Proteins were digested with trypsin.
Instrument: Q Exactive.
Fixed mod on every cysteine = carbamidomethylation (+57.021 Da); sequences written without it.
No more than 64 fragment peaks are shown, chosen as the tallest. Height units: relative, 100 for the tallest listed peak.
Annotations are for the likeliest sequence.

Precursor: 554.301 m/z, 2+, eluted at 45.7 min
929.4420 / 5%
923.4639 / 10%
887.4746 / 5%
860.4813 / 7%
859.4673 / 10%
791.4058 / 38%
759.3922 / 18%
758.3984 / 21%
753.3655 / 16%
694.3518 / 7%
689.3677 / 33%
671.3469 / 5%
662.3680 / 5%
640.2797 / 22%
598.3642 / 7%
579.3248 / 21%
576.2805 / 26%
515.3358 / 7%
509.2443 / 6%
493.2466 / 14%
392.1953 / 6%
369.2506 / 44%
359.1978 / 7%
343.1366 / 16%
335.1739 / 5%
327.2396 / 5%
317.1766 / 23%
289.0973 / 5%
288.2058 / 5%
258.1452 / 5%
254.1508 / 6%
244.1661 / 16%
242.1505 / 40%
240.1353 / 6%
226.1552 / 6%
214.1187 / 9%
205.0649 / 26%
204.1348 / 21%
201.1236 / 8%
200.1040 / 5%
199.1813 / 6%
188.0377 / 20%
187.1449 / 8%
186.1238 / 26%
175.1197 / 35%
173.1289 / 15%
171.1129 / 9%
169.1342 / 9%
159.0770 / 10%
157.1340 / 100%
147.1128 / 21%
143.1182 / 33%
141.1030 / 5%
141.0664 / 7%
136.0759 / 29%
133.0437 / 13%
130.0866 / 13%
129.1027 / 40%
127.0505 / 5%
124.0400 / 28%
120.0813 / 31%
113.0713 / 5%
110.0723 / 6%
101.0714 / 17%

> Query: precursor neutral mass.
Taking the proton mass 1.00728 off the m/z and then multiplying by 2 gives 1106.587 Da.

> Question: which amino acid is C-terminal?
Lysine, symbol K.

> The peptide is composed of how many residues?
Residue count: 11.

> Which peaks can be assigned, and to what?
  147.1128 y1+
  204.1348 y2+
  335.1739 y3+
  392.1953 y4+
  493.2466 y5+
  640.2797 y6+
  753.3655 y7+
  923.4639 y9+
  242.1505 b3+
  129.1027 y1-H2O+
  130.0866 y1-NH3+
  186.1238 y2-H2O+
  576.2805 y6-CH4SO+
  689.3677 y7-CH4SO+
  859.4673 y9-CH4SO+
  157.1340 a2+

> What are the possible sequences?
ALGIIM[+15.9949]TGMGK
Confidence in the match: 0.99
Alternatives: nothing close

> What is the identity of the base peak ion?
m/z 157.1340 represents a2+, namely the first 2 residues (AL), charge 1+, minus CO.

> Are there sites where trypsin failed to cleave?
No.

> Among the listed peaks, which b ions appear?
b3.

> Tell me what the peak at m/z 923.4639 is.
m/z 923.4639 represents y9+, namely the last 9 residues (GIIMTGMGK), charge 1+.